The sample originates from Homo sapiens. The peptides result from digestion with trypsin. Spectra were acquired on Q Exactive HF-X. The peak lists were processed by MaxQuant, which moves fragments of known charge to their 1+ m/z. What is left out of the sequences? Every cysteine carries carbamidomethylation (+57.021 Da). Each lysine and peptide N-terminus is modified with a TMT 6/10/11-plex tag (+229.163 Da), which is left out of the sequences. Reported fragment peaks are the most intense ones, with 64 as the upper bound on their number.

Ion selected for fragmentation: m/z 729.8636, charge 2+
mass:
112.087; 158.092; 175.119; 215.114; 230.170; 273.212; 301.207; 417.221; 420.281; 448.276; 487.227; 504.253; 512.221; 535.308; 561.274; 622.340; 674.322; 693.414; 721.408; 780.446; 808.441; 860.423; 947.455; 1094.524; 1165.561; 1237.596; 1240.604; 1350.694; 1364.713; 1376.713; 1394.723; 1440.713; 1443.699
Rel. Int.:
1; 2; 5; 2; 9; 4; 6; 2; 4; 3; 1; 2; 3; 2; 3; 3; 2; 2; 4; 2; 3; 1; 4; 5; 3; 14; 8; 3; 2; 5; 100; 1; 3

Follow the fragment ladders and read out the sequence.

Precursor m/z = 729.8636, charge = 2+, neutral mass = 1457.713 Da.

Beginning at water plus a proton (19.018), read the y ions from the C-terminus:
y1 175.119: +156.101 = R
y? 417.221: +242.102 = maybe N + Q; order not shown
y? 504.253: +87.032 = S
MH+ minus the last y ion: 954.47 = a gap (residues unknown)

b series, read from the N-terminus, starting from a proton (1.007):
b1 301.207: +300.200 = A with the terminal +229.16
b2 448.276: +147.069 = F
b3 535.308: +87.032 = S
b4 622.340: +87.032 = S
b5 721.408: +99.068 = V
b6 808.441: +87.033 = S

The complement of y 504.253 lies 147.03 from b 808.441: M(+15.99)

The steps fix AFSSVSM(ox)S<242.102>R, where a mass stands for residues that they leave open.

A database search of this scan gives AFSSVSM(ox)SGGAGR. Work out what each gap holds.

Gap 242.102 -> GGAG (242.102)
Whole peptide: calculated 1457.714 Da, measured 1457.713.

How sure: 0.99
Fragment assignments: 112.087 (R-17 immonium) | 158.092 (y1-17) | 175.119 (y1) | 215.114 (y2-17) | 230.170 (cleaved tag) | 273.212 (a1) | 301.207 (b1) | 417.221 (y5) | 420.281 (a2) | 448.276 (b2) | 487.227 (y6-17) | 504.253 (y6) | 535.308 (b3) | 622.340 (b4) | 674.322 (y8-64) | 693.414 (a5) | 721.408 (b5) | 780.446 (a6) | 808.441 (b6) | 860.423 (y10-64) | 947.455 (y11-64) | 1094.524 (y12-64)